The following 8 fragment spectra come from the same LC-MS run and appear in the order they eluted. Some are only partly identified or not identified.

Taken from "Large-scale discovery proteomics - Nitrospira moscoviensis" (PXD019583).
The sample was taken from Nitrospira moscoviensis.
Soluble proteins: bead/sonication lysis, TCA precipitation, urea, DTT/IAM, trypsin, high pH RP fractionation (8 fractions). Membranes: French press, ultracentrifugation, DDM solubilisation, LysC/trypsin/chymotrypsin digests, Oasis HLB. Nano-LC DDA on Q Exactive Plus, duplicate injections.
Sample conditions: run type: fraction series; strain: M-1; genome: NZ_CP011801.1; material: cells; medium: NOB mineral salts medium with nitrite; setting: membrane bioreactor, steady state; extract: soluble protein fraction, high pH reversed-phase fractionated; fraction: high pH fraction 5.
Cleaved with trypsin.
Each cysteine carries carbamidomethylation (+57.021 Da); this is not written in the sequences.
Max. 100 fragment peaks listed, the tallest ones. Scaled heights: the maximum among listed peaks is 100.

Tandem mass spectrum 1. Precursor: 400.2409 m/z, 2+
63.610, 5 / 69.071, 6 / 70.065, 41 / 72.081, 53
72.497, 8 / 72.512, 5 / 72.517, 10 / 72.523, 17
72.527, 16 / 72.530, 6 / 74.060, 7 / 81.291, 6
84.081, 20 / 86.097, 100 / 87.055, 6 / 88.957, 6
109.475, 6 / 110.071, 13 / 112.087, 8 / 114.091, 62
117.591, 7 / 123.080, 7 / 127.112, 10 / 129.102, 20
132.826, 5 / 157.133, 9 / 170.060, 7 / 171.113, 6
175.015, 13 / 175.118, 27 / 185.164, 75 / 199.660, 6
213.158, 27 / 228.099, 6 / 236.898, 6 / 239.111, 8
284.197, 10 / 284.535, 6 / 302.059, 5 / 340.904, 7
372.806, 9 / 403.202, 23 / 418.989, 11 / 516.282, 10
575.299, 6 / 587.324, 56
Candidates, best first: {"LVAIGGNR": 0.95}
Modifications: none
Bond coverage: 4 of 7
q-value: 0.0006
Source protein: Urease subunit beta (ureB, A0A0K2G9Q4)
Residues: 111-118
Fragment ions: y1 +R at 175.118, y4 +GGN at 403.202, y5 +I at 516.282, y6 +A at 587.324, b2 +LV at 213.158, b3 +A at 284.197, a2 at 185.164, internal-VA at 171.113, V immonium at 72.081, L/I immonium at 86.097, N immonium at 87.055, R-NH3 immonium at 112.087

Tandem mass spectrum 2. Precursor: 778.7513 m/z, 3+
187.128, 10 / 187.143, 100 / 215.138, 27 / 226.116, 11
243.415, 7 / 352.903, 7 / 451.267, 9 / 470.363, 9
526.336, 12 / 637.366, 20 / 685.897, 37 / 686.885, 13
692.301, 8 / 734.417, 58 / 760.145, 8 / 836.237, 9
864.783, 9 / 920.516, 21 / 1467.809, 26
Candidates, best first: {"TLADYGFVPPPQKPAPEGPPKK": 0.90}
Modifications: none
Bond coverage: 6 of 21
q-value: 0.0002
Source protein: SMP-30/Gluconolactonase/LRE-like region domain-containing protein (NITMOv2_0667, A0A0K2G820)
Residues: 327-348
Fragment ions: y5 at 526.336, y9 at 920.516, y12++ +PQK at 637.366, y13++ +P at 685.897, y14++ +P at 734.417, b2 +TL at 215.138, a2 at 187.143, internal-PQ at 226.116, internal-PPQK at 451.267

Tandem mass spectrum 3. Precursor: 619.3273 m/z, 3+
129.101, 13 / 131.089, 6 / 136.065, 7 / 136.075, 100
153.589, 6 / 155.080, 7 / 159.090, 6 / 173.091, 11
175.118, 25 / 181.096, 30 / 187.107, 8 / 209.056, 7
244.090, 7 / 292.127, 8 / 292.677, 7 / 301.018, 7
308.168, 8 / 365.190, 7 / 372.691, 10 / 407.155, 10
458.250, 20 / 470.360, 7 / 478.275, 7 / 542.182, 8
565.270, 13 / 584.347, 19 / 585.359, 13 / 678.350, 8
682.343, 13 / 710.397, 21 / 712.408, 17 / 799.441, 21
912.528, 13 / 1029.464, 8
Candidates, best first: {"AEHNLIHELSGAPALQR": 0.90}
Modifications: none
Bond coverage: 7 of 16
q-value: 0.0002
Source protein: FIST C-domain domain-containing protein (NITMOv2_0239, A0A0K2G6V2)
Residues: 225-241
Fragment ions: y1 +R at 175.118, y5 at 584.347, y5++ at 292.677, y7 +GA at 712.408, y8 +S at 799.441, y9 +L at 912.528, b5 at 565.270, b6 +I at 678.350, a2 at 173.091, internal-HNL at 365.190, internal-HNLI at 478.275

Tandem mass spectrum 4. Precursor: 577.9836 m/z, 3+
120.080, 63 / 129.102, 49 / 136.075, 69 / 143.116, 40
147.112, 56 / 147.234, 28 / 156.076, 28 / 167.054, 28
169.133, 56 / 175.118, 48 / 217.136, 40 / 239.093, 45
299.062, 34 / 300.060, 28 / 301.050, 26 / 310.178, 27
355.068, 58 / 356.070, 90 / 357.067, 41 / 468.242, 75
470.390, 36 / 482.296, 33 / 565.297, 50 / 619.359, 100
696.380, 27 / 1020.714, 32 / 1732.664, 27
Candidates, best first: {"IPEGAPPPPSAVPPVLGH": 0.60}
Fragment ions: y1 +H at 156.076, y6 at 619.359, y6++ at 310.178, b5 at 468.242, b6 +P at 565.297

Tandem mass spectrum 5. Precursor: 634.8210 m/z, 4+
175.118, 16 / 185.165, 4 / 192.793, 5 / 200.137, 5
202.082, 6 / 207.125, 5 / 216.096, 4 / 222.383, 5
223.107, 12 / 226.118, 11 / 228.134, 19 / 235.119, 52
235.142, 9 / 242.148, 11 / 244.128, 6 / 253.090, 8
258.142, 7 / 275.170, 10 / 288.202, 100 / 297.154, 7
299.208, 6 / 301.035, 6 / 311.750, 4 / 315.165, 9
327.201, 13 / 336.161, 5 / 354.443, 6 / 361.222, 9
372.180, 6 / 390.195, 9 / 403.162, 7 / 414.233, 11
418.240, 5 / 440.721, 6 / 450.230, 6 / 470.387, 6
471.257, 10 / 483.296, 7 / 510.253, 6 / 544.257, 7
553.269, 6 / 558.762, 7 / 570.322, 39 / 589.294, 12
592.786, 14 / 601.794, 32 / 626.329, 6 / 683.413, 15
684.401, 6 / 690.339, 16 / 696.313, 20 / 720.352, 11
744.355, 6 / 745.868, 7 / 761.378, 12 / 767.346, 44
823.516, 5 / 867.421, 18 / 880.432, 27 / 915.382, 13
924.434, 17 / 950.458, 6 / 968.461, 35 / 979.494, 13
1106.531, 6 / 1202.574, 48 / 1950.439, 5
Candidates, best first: {"DKAVGVINSYTSVPHTFTSEDIR": 0.99}
Modifications: none
Bond coverage: 13 of 22
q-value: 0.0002
Source protein: ANTAR domain-containing protein (NITMOv2_1249, A0A0K2GAP7)
Residues: 308-330
Fragment ions: y1 +R at 175.118, y2 +I at 288.202, y6 at 720.352, y7 +F at 867.421, y8 +T at 968.461, y9++ +H at 553.269, y10 +P at 1202.574, y10++ at 601.794, b2 +DK at 244.128, b3 +A at 315.165, b4 +V at 414.233, b5 +G at 471.257, b6 +V at 570.322, b7 +I at 683.413, y8-H2O at 950.458, y9-H2O++ at 544.257, y10-H2O++ at 592.786, b2-H2O at 226.118, b3-H2O at 297.154, internal-KA at 200.137, internal-NS at 202.082, internal-PH-CO at 207.125, internal-IN at 228.134, internal-PH at 235.119, internal-KAV at 299.208, internal-VIN at 327.201
Further peaks fit a co-eluting peptide: HGLAMADAIVYATAQDQK, 3+, precursor 634.98. Ions: y2 at 275.170, y3 at 390.195, y5 at 589.294, y6 at 690.339, b7 at 696.313, y7 at 761.378, b8 at 767.346, b9 at 880.432, y8 at 924.434, b10 at 979.494

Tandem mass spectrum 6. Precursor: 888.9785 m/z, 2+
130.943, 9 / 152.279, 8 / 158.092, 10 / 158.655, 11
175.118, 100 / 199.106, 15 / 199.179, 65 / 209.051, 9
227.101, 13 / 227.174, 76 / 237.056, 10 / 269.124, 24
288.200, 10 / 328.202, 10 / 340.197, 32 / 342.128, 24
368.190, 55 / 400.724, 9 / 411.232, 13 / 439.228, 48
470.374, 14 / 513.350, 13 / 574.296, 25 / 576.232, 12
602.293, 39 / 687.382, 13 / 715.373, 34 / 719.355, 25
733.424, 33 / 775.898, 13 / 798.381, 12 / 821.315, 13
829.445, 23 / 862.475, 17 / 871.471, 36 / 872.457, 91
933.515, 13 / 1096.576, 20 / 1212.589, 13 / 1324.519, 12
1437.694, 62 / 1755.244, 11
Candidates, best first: {"ILLPEDYAEGYPLRK": 0.99}
Modifications: none
Bond coverage: 7 of 14
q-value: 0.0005
Source protein: NADH-quinone oxidoreductase, subunits C and D (nuoCD, A0A0K2G8R0)
Residues: 132-146
Fragment ions: y4 at 513.350, y6 +GY at 733.424, y7 +E at 862.475, y8 +A at 933.515, y9 +Y at 1096.576, y12 +PED at 1437.694, y12++ at 719.355, y13++ +L at 775.898, b2 +IL at 227.174, a2 at 199.179, internal-PED at 342.128, internal-PEDYA at 576.232

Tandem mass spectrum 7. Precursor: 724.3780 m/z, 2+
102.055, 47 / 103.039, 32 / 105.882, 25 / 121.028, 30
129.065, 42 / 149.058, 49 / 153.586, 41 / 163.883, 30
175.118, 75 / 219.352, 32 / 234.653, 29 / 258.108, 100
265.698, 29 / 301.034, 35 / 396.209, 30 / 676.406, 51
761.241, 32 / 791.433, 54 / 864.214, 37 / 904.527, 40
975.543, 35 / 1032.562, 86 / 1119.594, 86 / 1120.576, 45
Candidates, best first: {"AGEASGALDQILFR": 0.99}
Modifications: none
Bond coverage: 9 of 13
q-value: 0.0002
Source protein: General secretion pathway protein F (gspF, A0A0K2GC48)
Residues: 144-157
Fragment ions: y1 +R at 175.118, y5 at 676.406, y6 +D at 791.433, y7 +L at 904.527, y8 +A at 975.543, y9 +G at 1032.562, y10 +S at 1119.594, b2 +AG at 129.065, b3 +E at 258.108, E immonium at 102.055

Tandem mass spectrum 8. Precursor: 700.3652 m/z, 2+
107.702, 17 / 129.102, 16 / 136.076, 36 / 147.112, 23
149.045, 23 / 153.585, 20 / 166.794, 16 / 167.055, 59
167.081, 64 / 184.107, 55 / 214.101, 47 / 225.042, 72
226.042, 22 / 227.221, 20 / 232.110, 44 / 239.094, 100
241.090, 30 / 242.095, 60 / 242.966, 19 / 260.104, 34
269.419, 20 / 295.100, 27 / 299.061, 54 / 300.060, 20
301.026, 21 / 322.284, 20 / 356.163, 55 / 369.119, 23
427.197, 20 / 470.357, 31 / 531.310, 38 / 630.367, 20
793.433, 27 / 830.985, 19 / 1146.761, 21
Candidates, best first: {"QMIAYYVAELAK": 0.90}
Modifications: none
Bond coverage: 4 of 11
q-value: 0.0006
Source protein: Uncharacterized protein (NITMOv2_3275, A0A0K2GFD5)
Residues: 40-51
Fragment ions: y1 +K at 147.112, y5 at 531.310, y7 +YV at 793.433, b2 +QM at 260.104, y1-H2O at 129.102, b2-H2O at 242.095, b3-NH3 at 356.163, b4-NH3 at 427.197, a2 at 232.110, Y immonium at 136.076